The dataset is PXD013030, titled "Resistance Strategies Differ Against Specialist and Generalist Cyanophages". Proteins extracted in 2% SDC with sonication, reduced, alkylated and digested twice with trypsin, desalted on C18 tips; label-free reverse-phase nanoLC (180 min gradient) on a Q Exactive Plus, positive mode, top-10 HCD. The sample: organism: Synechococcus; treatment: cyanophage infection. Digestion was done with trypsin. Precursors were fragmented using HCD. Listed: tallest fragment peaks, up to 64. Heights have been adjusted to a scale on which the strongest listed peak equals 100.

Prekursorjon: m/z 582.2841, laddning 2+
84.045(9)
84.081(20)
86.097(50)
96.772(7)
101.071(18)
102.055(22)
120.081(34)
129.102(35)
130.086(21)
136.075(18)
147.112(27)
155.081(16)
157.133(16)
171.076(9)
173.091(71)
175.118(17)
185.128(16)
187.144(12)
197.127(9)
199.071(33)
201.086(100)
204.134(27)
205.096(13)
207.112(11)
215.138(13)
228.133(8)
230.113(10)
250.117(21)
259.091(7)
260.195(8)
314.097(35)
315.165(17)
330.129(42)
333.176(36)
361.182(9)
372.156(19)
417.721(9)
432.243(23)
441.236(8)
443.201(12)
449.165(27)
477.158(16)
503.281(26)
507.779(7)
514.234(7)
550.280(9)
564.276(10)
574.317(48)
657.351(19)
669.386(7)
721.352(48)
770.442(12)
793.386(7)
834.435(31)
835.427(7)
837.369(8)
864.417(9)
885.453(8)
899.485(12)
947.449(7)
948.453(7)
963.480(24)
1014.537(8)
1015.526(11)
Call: AEELM[Oxidation]AAVE[Carbamidomethyl]K (likely, 75%)
Peaks accounted for: b2 = 201.086, a2 = 173.091, imm L/I = 86.097, y5 = 574.317, y6 = 721.352, b3 = 330.129, y2 = 333.176, y1-18 = 129.102, y7 = 834.435, y1 = 147.112, y4 = 503.281, y8 = 963.480, y3 = 432.243, imm E = 102.055, y1-17 = 130.086, imm K-17 = 84.081, y6-64 = 657.351, y2-18 = 315.165, y8-64 = 899.485, y7-64 = 770.442, p-64(2+) = 550.280, y6(2+) = 361.182, y7(2+) = 417.721, imm E-18 = 84.045, int. EE = 259.091